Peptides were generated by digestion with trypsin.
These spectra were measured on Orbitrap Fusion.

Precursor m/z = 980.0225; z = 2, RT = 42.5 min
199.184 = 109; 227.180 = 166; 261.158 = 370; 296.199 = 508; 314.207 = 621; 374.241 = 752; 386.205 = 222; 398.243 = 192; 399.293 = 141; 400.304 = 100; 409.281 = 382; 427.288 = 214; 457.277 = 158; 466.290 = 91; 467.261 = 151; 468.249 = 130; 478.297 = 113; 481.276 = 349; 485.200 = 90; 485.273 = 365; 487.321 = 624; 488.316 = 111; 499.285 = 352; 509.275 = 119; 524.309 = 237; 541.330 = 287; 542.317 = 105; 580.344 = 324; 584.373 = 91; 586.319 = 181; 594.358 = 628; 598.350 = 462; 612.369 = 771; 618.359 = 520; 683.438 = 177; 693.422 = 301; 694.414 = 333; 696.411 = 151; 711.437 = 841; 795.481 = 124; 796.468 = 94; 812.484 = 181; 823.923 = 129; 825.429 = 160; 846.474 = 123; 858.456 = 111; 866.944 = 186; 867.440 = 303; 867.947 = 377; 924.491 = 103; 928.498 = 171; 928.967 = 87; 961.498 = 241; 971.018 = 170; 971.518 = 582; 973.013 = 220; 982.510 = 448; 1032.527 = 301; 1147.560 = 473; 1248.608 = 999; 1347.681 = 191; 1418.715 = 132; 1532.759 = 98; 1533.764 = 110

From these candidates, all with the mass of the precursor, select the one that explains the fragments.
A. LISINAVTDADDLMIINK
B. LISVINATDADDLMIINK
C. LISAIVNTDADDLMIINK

A
The matched b and y ions number 19 for A, 13 for B and 13 for C.

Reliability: 99%
Ions assigned: y2 at 261.158; y3 at 374.241; y4 at 487.321; y5 at 618.359; y7 at 846.474; y8 at 961.498; y9 at 1032.527; y10 at 1147.560; y11 at 1248.608; y12 at 1347.681; y13 at 1418.715; y14 at 1532.759; y16++ at 866.944; b3 at 314.207; b4 at 427.288; b5 at 541.330; b6 at 612.369; b7 at 711.437; b8 at 812.484; b3-H2O at 296.199; b4-H2O at 409.281; b5-NH3 at 524.309; b6-H2O at 594.358; b7-H2O at 693.422; b7-NH3 at 694.414; a2 at 199.184; a4 at 399.293; a6 at 584.373; a7 at 683.438; prec-H2O++ at 971.018; prec-NH3++ at 971.518; int SINA at 386.205; y16++ isotope at 867.440; y16++ 2nd isotope at 867.947; y14 isotope at 1533.764